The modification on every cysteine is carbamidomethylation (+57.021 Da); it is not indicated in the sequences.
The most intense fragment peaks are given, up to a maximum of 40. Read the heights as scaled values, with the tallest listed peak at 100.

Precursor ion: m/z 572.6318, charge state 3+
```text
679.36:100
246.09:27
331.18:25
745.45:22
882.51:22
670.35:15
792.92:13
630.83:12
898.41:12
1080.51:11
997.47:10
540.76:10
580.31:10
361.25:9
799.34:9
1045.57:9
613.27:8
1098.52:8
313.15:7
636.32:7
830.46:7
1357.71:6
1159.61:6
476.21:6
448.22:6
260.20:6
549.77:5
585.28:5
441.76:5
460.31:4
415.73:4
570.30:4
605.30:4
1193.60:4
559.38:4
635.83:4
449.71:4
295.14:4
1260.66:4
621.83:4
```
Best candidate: MGGIPTNYHGEVVTIK [secure, 99%]
Calculated monoisotopic mass: 1714.8712 Da
Precursor error: +1.4 ppm
Protein match: Succinate dehydrogenase [ubiquinone] flavoprotein subunit 1, mitochondrial (SDH1-1, O82663)
Protein positions: 399-414
Taxon: Arabidopsis thaliana
Measured neutral mass: 1714.874 Da
Specificity: one end was not made by the enzyme
Annotation: 246.09 is b3; 260.20 is y2; 295.14 is internal-PTN-H2O; 313.15 is internal-PTN; 361.25 is y3; 441.76 is y8(2+); 460.31 is y4; 476.21 is internal-PTNY; 559.38 is y5; 580.31 is y10(2+); 613.27 is internal-PTNYH; 621.83 is y11-H2O(2+); 630.83 is y11(2+); 670.35 is y12-H2O(2+); 679.36 is y12(2+); 745.45 is y7; 792.92 is y15(2+); 882.51 is y8; 1045.57 is y9; 1159.61 is y10; 1260.66 is y11; 1357.71 is y12

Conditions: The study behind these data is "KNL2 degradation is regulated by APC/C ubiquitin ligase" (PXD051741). The sample is from Arabidopsis thaliana. Sample conditions: extract: IgG bead affinity purification, in-gel tryptic digest. The enzyme used for digestion was trypsin. The measurements were made on maXis.